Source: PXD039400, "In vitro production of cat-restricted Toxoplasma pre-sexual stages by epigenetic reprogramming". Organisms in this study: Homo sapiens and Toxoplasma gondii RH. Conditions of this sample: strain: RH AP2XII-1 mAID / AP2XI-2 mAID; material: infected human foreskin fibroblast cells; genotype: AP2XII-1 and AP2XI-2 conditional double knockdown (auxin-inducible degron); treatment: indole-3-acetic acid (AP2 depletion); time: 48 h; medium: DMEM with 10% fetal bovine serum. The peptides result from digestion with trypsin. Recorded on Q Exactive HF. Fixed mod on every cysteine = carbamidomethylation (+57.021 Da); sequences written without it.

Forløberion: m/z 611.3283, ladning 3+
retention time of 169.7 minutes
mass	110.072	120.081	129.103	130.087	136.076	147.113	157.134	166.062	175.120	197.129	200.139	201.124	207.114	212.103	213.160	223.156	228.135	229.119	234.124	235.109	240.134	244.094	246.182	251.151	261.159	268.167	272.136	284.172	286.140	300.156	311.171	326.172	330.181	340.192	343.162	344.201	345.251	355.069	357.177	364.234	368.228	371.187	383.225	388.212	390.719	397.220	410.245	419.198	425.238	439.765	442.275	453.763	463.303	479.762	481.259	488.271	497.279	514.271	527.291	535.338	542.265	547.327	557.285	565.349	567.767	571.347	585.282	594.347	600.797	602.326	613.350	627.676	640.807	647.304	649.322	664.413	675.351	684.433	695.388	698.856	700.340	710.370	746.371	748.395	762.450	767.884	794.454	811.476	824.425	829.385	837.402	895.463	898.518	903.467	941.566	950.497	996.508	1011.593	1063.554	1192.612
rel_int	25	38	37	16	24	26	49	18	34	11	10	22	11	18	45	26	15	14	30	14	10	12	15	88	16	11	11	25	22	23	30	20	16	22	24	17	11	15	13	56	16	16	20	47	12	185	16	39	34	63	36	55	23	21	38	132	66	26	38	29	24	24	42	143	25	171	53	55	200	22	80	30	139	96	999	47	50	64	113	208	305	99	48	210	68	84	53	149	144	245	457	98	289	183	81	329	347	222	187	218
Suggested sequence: ALLDAGVELLHGEQGPGR (firm)
Modified residues: none; Precursor error: +2.3 ppm; Intensity explained: 26%; Cleavages seen: 10 of 17; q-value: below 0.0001; Organism: Toxoplasma gondii; Order not fixed by the main ion series: A1-L2, A5-V7, G12-E13, Q14-G17
Matched peaks: y1 (175.12), y5 (514.27), y7 (700.34), y8 (837.40), y8++ (419.20), y9 (950.50), y10 (1063.55), y11 (1192.61), y14++ (710.37), y15++ (767.88), y16++ (824.43), a2 (157.13), int. GPG (212.10), int. AGV (228.14), int. DAG (244.09), int. GVE (286.14), int. LDA (300.16), int. DAGV (343.16), int. LDAG (357.18), immonium H (110.07)
Probably co-isolated: LHLVMINAEKLPEVVK [z=3] - y1 (147.11), y2 (246.18), b2 (251.15), y3 (345.25), b3 (364.23), b4 (463.30), y5 (571.35), b5 (594.35), y6 (684.43), y8 (941.57)